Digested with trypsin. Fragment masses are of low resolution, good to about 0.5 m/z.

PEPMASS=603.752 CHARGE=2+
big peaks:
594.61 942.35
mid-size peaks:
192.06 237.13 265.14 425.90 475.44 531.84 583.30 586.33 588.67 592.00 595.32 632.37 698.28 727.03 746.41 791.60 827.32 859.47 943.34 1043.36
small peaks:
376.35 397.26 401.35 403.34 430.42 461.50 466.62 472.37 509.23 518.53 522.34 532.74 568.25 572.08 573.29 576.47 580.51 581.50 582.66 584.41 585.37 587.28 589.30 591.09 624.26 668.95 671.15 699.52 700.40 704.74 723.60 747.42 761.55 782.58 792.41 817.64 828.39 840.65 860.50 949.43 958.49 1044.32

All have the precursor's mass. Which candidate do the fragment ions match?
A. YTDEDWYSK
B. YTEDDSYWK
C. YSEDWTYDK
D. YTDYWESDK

A, YTDEDWYSK.

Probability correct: 0.99
What each peak is:
| m/z | ion |
|---|---|
| 942.35 | y7 |
| 594.61 | p-H2O^2+ |
| 943.34 | y7 13C |
| 265.14 | b2 |
| 237.13 | a2 |
| 698.28 | y5 |
| 1043.36 | y8 |
| 827.32 | y6 |
| 583.30 | y4 |
| 397.26 | y3 |
| 1044.32 | y8 13C |
| 624.26 | b5 |
| 509.23 | b4 |
| 828.39 | y6 13C |
| 584.41 | y4 13C |
| 522.34 | y8^2+ |